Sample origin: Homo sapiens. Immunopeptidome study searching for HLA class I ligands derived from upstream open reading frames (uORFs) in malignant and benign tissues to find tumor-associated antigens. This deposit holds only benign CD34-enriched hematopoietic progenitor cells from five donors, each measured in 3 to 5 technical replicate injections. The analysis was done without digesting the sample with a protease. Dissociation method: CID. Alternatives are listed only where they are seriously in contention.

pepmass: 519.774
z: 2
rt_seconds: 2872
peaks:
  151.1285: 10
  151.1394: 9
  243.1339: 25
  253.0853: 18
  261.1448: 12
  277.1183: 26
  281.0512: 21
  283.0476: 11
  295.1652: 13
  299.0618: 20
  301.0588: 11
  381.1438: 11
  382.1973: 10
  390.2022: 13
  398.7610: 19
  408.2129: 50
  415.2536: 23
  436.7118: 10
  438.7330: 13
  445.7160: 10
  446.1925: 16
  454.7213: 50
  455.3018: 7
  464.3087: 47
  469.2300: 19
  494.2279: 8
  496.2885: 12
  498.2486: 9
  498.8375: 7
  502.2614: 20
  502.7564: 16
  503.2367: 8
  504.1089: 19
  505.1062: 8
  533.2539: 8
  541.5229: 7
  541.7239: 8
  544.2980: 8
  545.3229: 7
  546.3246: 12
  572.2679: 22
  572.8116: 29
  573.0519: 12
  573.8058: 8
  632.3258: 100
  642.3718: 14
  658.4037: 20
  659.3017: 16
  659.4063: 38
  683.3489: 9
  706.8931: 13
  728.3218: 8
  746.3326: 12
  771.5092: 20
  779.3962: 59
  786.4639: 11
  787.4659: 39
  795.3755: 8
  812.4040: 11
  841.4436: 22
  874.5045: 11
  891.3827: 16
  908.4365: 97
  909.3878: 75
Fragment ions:
* 253.0853 = y2
* 381.1438 = y3
* 494.2279 = y4
* 545.3229 = b5
* 658.4037 = b6
* 786.4639 = b7
Candidates, best first:
1. ARFGLIQSM(+15.99) [0.70]
2. LFQRLQSM(+15.99) [0.15]
More than one peptide fits the precursor and some of the fragments.